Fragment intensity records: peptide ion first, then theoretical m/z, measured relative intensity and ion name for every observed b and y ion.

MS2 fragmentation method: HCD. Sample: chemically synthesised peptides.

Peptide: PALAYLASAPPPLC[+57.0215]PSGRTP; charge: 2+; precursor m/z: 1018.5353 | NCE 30
169.0972  5 (b2+)
282.1812  15 (b3+)
353.2183  14 (b4+)
516.2817  16 (b5+)
589.8030  5 (y11++)
614.3256  8 (y6+)
629.3657  12 (b6+)
700.4028  9 (b7+)
787.4349  6 (b8+)
858.4720  4 (b9+)
984.4931  4 (y9+)
1081.5459  7 (y10+)
1178.5986  100 (y11+)
1249.6357  10 (y12+)
1336.6678  15 (y13+)
1407.7050  11 (y14+)
1520.7889  5 (y15+)
1683.8523  3 (y16+)

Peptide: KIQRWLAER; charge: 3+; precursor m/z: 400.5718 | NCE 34
175.1190  30 (y1+)
304.1616  3 (y2+)
375.1987  13 (y3+)
415.7352  4 (y6++)
479.7645  47 (y7++)
488.2827  7 (y4+)
536.3065  100 (y8++)
674.3621  9 (y5+)

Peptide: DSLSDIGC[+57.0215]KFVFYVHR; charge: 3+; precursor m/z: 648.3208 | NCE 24
175.1190  8 (y1+)
203.0663  15 (b2+)
316.1503  8 (b3+)
361.1927  12 (y5++)
403.1823  8 (b4+)
411.2463  8 (y3+)
518.2093  8 (b5+)
562.2581  8 (b10++)
574.3096  19 (y4+)
611.7922  4 (b11++)
628.3239  8 (y9++)
631.2933  8 (b6+)
656.8346  35 (y10++)
713.3766  27 (y11++)
721.3780  46 (y5+)
770.8901  35 (y12++)
814.4061  100 (y13++)
820.4464  12 (y6+)
870.9481  46 (y14++)
976.4404  4 (b9+)
1123.5088  12 (b10+)
1222.5773  4 (b11+)

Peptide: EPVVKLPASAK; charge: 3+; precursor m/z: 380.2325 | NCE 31
147.1128  23 (y1+)
218.1499  15 (y2+)
237.1396  27 (y5++)
305.1819  38 (y3+)
357.7291  8 (y7++)
376.2191  33 (y4+)
456.7975  2 (y9++)
473.2718  100 (y5+)
586.3559  22 (y6+)
714.4509  14 (y7+)
813.5193  3 (y8+)

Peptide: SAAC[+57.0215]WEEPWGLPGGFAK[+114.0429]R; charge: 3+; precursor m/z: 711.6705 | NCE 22
159.0764  5 (b2+)
175.1190  1 (y1+)
230.1135  4 (b3+)
390.1442  7 (b4+)
423.7327  100 (y7++)
480.2747  3 (y8++)
488.2939  2 (y3+)
508.7854  2 (y9++)
576.2235  3 (b5+)
650.3515  17 (y11++)
692.3839  3 (y5+)
705.2661  2 (b6+)
714.8727  7 (y12++)
749.4053  6 (y6+)
779.3940  11 (y13++)
834.3087  7 (b7+)
846.4581  59 (y7+)
872.4337  16 (y14++)
931.3615  1 (b8+)
952.4490  5 (y15++)
987.9676  5 (y16++)
1117.4408  2 (b9+)
1174.4623  13 (b10+)
1287.5463  12 (b11+)
1299.6957  1 (y11+)

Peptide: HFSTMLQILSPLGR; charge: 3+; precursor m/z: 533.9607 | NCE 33
175.1190  8 (y1+)
221.6423  15 (y4++)
232.1404  4 (y2+)
265.1583  3 (y5++)
285.1346  14 (b2+)
345.2245  6 (y3+)
359.1731  14 (b6++)
372.1666  3 (b3+)
423.2024  6 (b7++)
442.2773  54 (y4+)
473.2143  11 (b4+)
479.7444  3 (b8++)
529.3093  100 (y5+)
604.2548  64 (b5+)
642.3933  95 (y6+)
717.3389  35 (b6+)
755.4774  46 (y7+)
845.3975  59 (b7+)
883.5359  9 (y8+)
958.4815  14 (b8+)

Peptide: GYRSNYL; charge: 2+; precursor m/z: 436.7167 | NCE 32
132.1019  45 (y1+)
221.0921  6 (b2+)
295.1652  14 (y2+)
377.1932  12 (b3+)
464.2252  8 (b4+)
578.2681  100 (b5+)
652.3413  14 (y5+)
741.3315  42 (b6+)

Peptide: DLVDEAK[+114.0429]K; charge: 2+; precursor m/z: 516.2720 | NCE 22
147.1128  7 (y1+)
229.1183  72 (b2+)
328.1867  28 (b3+)
389.2507  5 (y2+)
402.2165  38 (y6++)
443.2137  6 (b4+)
458.7585  6 (y7++)
460.2878  13 (y3+)
572.2562  3 (b5+)
589.3304  15 (y4+)
643.2933  3 (b6+)
704.3574  100 (y5+)
803.4258  81 (y6+)
885.4312  6 (b7+)

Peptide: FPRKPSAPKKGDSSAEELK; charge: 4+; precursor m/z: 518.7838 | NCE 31
147.1128  71 (y1+)
260.1969  100 (y2+)
313.6923  7 (b5++)
357.2083  7 (b6++)
379.9012  14 (b10+++)
389.2395  7 (y3+)
392.7269  29 (b7++)
430.2296  14 (y12+++)
437.2507  57 (b12+++)
466.2614  14 (b13+++)
495.2720  29 (b14+++)
515.2703  36 (y15+++)
518.2820  29 (y4+)
518.9511  64 (b15+++)
529.3245  29 (b4+)
532.2669  14 (y10++)
561.9653  57 (b16+++)
569.3482  7 (b10++)
589.3192  36 (y5+)
596.3144  14 (y11++)
604.9795  71 (b17+++)
610.0023  7 (y17+++)
642.3532  86 (y18+++)
644.8408  50 (y12++)
655.3724  7 (b12++)
676.3512  21 (y6+)
680.3594  14 (y13++)
698.8884  7 (b13++)
723.8754  7 (y14++)
742.4044  7 (b14++)
763.3832  21 (y7+)
777.9230  14 (b15++)
784.4464  14 (b7+)
842.4443  21 (b16++)
906.9656  21 (b17++)
935.4316  14 (y9+)

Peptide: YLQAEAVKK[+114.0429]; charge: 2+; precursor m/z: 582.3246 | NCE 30
261.1557  22 (y1+)
277.1547  47 (b2+)
389.2507  62 (y2+)
405.2133  32 (b3+)
444.2509  17 (y7++)
476.2504  10 (b4+)
488.3191  26 (y3+)
500.7929  8 (y8++)
559.3562  43 (y4+)
605.2930  3 (b5+)
676.3301  3 (b6+)
688.3988  48 (y5+)
759.4359  100 (y6+)
775.3985  2 (b7+)
887.4945  56 (y7+)
1000.5786  6 (y8+)

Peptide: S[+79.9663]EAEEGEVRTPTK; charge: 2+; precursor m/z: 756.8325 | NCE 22
147.1128  9 (y1+)
345.2133  17 (y3+)
368.0854  16 (b3+)
446.2609  19 (y4+)
497.1279  15 (b4+)
508.7722  10 (y9++)
573.2935  25 (y10++)
602.3621  20 (y5+)
608.8120  100 (y11++)
626.1705  13 (b5+)
673.3333  88 (y12++)
701.4304  21 (y6+)
887.4945  46 (y8+)
1016.5371  34 (y9+)
1145.5797  10 (y10+)
1168.4518  14 (b10+)

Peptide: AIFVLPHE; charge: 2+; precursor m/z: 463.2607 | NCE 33
185.1284  17 (b2+)
285.1194  42 (y2+)
332.1969  5 (b3+)
382.1721  100 (y3+)
495.2562  20 (y4+)
594.3246  12 (y5+)
741.3930  15 (y6+)

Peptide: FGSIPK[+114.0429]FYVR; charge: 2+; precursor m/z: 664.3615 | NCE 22
175.1190  5 (y1+)
205.0972  2 (b2+)
274.1874  2 (y2+)
292.1292  15 (b3+)
405.2133  12 (b4+)
437.2507  3 (y3+)
462.2585  47 (y6++)
518.8005  12 (y7++)
562.3166  3 (y8++)
584.3191  5 (y4+)
590.8273  5 (y9++)
744.4039  2 (b6+)
826.4570  3 (y5+)
923.5098  100 (y6+)
1036.5939  3 (y7+)
1123.6259  3 (y8+)

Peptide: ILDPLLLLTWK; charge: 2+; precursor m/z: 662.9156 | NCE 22
147.1128  2 (y1+)
227.1754  51 (b2+)
333.1921  3 (y2+)
342.2024  53 (b3+)
434.2398  8 (y3+)
439.2551  5 (b4+)
492.3181  39 (y8++)
547.3239  10 (y4+)
549.8315  29 (y9++)
552.3392  5 (b5+)
606.3735  2 (y10++)
660.4079  14 (y5+)
665.4232  7 (b6+)
773.4920  10 (y6+)
778.5073  5 (b7+)
886.5760  4 (y7+)
891.5914  2 (b8+)
983.6288  76 (y8+)
1098.6558  100 (y9+)
1211.7399  11 (y10+)